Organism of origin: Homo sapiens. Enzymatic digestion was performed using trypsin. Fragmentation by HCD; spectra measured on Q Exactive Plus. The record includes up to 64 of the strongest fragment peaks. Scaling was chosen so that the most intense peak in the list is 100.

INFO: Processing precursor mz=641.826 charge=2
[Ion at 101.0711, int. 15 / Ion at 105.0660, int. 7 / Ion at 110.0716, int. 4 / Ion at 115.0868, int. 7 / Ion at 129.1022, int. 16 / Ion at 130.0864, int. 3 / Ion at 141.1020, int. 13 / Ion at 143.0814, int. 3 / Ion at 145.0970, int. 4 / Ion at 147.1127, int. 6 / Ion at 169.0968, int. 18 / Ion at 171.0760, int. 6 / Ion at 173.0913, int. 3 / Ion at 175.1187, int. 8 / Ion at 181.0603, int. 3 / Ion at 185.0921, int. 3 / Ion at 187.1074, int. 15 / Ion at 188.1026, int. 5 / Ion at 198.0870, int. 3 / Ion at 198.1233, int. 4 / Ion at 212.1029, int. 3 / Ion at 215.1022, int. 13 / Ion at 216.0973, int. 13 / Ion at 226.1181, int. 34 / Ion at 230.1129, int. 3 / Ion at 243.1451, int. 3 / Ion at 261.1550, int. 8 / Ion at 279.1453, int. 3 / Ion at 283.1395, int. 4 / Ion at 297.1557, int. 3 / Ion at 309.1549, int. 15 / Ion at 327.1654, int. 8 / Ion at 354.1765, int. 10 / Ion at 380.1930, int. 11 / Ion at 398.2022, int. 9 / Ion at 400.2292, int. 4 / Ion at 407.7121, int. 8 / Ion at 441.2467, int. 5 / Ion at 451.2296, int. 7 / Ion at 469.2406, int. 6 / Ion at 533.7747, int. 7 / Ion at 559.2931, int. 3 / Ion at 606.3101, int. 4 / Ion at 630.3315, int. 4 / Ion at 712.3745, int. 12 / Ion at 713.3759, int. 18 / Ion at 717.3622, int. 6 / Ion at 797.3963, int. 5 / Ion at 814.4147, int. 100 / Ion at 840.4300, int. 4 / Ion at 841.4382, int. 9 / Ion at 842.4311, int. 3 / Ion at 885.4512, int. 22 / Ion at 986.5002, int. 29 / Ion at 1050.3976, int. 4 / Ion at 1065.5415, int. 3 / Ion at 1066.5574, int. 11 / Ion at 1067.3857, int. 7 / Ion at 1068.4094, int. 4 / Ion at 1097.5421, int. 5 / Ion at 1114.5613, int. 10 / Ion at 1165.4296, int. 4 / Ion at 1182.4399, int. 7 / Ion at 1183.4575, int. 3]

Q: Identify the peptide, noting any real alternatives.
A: APQTAPSAQQQR
Confidence: 99%

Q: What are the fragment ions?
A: 175.12 y1; 559.29 y4; 630.33 y5; 717.36 y6; 814.41 y7; 407.71 y7^2; 885.45 y8; 986.50 y9; 1114.56 y10; 606.31 y11^2; 169.10 b2; 297.16 b3; 398.20 b4; 469.24 b5; 797.40 y7-NH3; 1097.54 y10-NH3; 279.15 b3-H2O; 380.19 b4-H2O; 451.23 b5-H2O; 141.10 a2; 441.25 a5; 145.10 internal TA-CO; 173.09 internal TA; 185.09 internal PS; 198.12 internal PQ-CO; 212.10 internal QT-H2O; 226.12 internal PQ; 230.11 internal QT; 309.15 internal PQT-H2O; 327.17 internal PQT; 101.07 immonium Q

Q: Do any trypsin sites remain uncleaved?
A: Missed cleavages: none.

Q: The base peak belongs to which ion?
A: m/z 814.4147 = y7; the last 7 residues (PSAQQQR), charge 1+.